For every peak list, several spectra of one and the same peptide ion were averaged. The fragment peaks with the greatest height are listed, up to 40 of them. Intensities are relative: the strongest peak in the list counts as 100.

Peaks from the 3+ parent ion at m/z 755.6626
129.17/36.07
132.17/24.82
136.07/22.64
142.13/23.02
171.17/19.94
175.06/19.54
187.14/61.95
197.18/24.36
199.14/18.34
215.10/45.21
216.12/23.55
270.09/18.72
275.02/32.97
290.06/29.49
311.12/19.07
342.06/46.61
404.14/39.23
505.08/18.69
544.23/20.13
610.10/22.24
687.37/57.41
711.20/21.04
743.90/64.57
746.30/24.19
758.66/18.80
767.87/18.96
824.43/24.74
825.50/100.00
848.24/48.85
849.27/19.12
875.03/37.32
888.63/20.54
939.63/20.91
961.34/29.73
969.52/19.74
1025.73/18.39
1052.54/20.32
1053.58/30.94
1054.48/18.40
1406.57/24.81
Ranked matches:
* ITNC[Carbamidomethyl]EIQDTTQIHTHMC[Carbamidomethyl]Y (almost certain, 99%)
Modified residues: carbamidomethylation on C4 and carbamidomethylation on C17
Share of listed intensity explained: 39%
Bond coverage: 9 of 17
Order taken from the database: I1-T2, N3-E5, D8-Q11, H15-M16, C17-Y18
Assigned peaks: 136.07: imm Y, 187.14: a(2), 197.18: b(2)-H2O, 215.10: b(2), 311.12: b(3)-H2O, 342.06: y(2), 610.10: y(4), 711.20: y(5), 767.87: y(12)++, 824.43: y(13)++, 848.24: y(6), 849.27: y(6) isotope, 888.63: y(14)++ or b(15)-NH3++, 961.34: y(7), 1025.73: y(16)++, 1406.57: y(11)

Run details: The sample originates from Zea mays. Which fragmentation method? HCD. Expect fragment mass errors of up to 0.5 m/z.